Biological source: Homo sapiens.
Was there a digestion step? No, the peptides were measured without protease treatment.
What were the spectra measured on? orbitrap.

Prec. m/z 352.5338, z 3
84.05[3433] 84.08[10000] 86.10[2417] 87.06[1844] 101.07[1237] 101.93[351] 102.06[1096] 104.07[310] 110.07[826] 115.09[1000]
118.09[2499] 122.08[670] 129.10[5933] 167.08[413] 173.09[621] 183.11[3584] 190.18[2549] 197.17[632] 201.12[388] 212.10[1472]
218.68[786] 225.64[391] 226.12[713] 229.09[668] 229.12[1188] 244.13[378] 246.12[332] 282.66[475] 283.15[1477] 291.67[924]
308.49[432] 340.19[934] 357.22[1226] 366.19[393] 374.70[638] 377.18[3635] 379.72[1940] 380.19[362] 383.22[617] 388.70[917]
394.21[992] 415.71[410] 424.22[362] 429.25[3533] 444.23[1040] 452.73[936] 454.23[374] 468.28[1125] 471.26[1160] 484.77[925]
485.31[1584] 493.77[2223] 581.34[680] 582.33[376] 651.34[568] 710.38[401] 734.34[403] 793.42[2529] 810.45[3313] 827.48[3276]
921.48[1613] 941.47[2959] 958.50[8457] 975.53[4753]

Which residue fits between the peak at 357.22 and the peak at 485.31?
The difference is 128.09, which corresponds to lysine (K), residue mass 128.09.

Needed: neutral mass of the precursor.
1054.580 Da, which is the difference m/z − 1.00728 multiplied by 3.

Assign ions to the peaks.
y1 +V = 118.09, b3 +KLD = 357.22, b4 +K = 485.31, b7 +NPN = 810.45, y2-NH3 = 229.12, b3-NH3 = 340.19, b4-NH3 = 468.28, b5-H2O = 581.34, b5-NH3 = 582.33, b5-NH3++ = 291.67, b7-NH3 = 793.42, b8-NH3 = 921.48, Q-NH3 immonium = 84.05, K-NH3 immonium = 84.08, L/I immonium = 86.10, N immonium = 87.06, Q immonium = 101.07

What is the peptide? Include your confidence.
KLDKNPNQV [high]

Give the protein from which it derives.
CASP8-associated protein 2 (CASP8AP2, Q9UKL3), residues 1957 to 1965.

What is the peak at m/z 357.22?
The ion observed at m/z 357.22 is b3. It represents the first 3 residues (KLD), charge 1+.